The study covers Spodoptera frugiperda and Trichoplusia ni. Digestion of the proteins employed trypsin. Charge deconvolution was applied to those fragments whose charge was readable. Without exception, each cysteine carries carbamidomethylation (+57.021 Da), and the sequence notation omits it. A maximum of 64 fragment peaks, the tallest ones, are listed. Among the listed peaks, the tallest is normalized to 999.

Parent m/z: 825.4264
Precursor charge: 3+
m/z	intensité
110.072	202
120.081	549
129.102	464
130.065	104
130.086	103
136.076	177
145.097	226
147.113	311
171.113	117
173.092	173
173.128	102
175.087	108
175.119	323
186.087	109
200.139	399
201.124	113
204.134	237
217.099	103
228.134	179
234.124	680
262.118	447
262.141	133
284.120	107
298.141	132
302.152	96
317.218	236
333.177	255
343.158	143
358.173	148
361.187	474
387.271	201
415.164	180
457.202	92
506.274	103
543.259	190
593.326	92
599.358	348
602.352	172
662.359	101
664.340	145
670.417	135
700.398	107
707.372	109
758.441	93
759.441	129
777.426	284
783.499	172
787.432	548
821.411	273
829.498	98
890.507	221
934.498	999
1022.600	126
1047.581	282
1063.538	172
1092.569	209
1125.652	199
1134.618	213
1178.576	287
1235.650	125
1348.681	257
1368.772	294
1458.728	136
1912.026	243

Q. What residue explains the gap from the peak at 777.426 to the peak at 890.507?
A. Measured gap 113.081 versus residue mass 113.084: a match to leucine or isoleucine (L/I).

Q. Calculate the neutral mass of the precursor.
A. The m/z less the proton mass (1.00728), all multiplied by 3, is 2473.257 Da.

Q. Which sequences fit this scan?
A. TPAHVSALLSDM(ox)TSLFSTPDVIR 99%

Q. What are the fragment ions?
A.
110.07	H immonium
120.08	F immonium
171.11	a2
175.12	y1
387.27	y3
506.27	b5
664.34	b7
700.40	y6
777.43	b8
787.43	y7
890.51	b9
934.50	y8
1047.58	y9
1092.57	b11
1134.62	y10
1235.65	y11

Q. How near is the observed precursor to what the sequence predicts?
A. The calculated m/z is 825.4247, so the error is +2.1 ppm.

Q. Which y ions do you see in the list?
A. y1, y3, y6, y7, y8, y9, y10 and y11.